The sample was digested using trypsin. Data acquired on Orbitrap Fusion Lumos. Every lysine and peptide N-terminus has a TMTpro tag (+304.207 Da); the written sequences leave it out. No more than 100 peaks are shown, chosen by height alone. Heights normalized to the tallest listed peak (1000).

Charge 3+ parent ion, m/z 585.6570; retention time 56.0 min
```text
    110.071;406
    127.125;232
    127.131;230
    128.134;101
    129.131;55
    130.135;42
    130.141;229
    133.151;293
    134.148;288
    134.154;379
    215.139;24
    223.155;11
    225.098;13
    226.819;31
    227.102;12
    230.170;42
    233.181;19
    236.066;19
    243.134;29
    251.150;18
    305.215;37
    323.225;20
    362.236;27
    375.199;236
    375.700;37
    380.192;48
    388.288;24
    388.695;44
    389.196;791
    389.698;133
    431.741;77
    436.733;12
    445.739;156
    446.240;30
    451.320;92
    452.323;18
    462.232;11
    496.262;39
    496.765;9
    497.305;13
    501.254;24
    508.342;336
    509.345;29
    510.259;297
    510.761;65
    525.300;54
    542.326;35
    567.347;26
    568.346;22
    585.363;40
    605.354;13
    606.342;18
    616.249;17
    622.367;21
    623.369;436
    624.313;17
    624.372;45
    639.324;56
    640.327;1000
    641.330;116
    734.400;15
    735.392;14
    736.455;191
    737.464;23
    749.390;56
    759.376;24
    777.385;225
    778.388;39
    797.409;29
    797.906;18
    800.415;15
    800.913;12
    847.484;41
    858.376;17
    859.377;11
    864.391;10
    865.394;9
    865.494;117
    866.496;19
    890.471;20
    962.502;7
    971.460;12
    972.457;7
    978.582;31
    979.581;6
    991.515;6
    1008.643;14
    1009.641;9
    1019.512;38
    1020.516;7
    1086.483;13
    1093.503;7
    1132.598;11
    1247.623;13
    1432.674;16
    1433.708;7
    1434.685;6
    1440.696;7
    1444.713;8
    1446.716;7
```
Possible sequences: {"GYDHLELN(deam)GK": "99%"}
Error: -0.2 ppm
Share of listed intensity explained: 86%
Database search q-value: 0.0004
Explained peaks: 110.07 = imm H, 127.13 = tag reporter, 127.13 = tag reporter, 128.13 = tag reporter, 129.13 = tag reporter, 130.14 = tag reporter, 130.14 = tag reporter, 133.15 = tag reporter, 134.15 = tag reporter, 134.15 = tag reporter, 215.14 = int. LE-28, 223.16 = int. HL-28, 243.13 = int. LE, 251.15 = int. HL, 305.22 = tag ion, 362.24 = b1, 380.19 = b4-18(2+), 389.20 = b4(2+), 389.70 = b4(2+) M+1, 436.73 = b5-18(2+), 445.74 = b5(2+), 446.24 = b5(2+) M+1, 451.32 = y1, 452.32 = y1 M+1, 497.31 = a2, 501.25 = b6-18(2+), 508.34 = y2, 509.35 = y2 M+1, 510.26 = b6(2+), 510.76 = b6(2+) M+1, 525.30 = b2, 605.35 = y3-18, 606.34 = y3-17, 623.37 = y3, 624.31 = b8(2+), 624.37 = y3 M+1, 640.33 = b3, 641.33 = b3 M+1, 736.46 = y4, 737.46 = y4 M+1, 749.39 = a4, 759.38 = b4-18, 777.39 = b4, 778.39 = b4 M+1, 847.48 = y5-18, 865.49 = y5, 866.50 = y5 M+1, 890.47 = b5, 978.58 = y6, 979.58 = y6 M+1, 991.52 = a6, 1019.51 = b6, 1020.52 = b6 M+1, 1132.60 = b7, 1247.62 = b8